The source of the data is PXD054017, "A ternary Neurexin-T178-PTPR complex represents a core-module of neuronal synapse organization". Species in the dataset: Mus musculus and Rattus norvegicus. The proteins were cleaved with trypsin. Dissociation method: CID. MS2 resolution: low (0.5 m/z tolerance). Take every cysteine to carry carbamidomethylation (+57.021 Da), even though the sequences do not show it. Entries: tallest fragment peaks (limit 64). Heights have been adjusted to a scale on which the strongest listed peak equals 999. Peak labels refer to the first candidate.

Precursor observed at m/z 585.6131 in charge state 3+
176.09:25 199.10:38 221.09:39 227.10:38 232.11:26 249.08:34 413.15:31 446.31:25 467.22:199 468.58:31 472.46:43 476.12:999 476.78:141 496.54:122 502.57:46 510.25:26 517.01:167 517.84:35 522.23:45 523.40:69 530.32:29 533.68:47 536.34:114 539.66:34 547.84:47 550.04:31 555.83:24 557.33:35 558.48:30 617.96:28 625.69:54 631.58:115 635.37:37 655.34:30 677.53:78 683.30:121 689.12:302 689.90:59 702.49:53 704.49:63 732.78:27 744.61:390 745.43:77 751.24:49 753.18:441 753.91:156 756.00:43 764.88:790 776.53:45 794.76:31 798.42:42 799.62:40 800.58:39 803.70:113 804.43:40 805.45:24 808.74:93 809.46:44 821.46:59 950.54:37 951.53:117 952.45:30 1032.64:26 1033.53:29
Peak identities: 446.31 y4; 476.12 y8^2; 476.78 b8^2; 677.53 b6; 683.30 y12^2; 704.49 y6; 764.88 y13^2; 803.70 y7; 950.54 y8
Peptide matches:
- ILYDDGKM[Oxidation]VEEVDGR - 0.99
Mods: oxidation on M8
Formula: C74H119N19O28S
Monoisotopic mass: 1753.8193 Da
Precursor error: -1.0 ppm
Intensity explained: 38%
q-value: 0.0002
Measured neutral mass: 1753.817 Da